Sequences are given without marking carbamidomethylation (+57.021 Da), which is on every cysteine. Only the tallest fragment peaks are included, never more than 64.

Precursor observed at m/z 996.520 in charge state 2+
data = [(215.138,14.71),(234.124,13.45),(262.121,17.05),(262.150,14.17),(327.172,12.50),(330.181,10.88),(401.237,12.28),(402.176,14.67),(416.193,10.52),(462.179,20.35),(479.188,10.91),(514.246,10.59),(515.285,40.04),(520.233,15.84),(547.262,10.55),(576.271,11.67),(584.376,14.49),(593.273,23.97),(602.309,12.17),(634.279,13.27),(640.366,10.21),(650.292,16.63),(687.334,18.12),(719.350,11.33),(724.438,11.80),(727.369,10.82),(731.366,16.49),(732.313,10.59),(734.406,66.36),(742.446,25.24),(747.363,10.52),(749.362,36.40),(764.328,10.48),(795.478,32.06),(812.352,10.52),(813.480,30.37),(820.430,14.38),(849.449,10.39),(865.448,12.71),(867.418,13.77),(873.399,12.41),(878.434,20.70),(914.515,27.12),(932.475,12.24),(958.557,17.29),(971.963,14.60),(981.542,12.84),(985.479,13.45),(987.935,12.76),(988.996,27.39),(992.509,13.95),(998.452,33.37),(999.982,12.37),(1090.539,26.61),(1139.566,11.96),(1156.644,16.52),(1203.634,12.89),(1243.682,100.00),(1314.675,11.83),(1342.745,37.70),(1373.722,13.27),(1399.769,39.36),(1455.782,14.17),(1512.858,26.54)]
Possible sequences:
1) NFSMLGVSELEDSPLLLK (strong)
Bonds covered: 7 of 17
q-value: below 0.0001
Order not fixed by the main ion series: N1-F2, S3-M4, E9-L10, E11-K18
Fragment ions: 234.124 a2 | 262.121 b2 | 462.179 b4-H2O | 593.273 b5 | 650.292 b6 | 731.366 b7-H2O | 749.362 b7 | 914.515 y8 | 1156.644 y10 | 1243.682 y11 | 1342.745 y12 | 1399.769 y13 | 1512.858 y14

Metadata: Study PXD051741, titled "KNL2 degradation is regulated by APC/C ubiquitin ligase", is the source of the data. Organism of origin: Arabidopsis thaliana. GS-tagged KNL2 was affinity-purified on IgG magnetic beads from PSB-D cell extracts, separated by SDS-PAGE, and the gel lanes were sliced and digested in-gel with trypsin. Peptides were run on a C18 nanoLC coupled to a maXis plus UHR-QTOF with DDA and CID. Experimental condition: extract: IgG bead affinity purification, in-gel tryptic digest. Digestion was done with trypsin. Note that the instrument was maXis.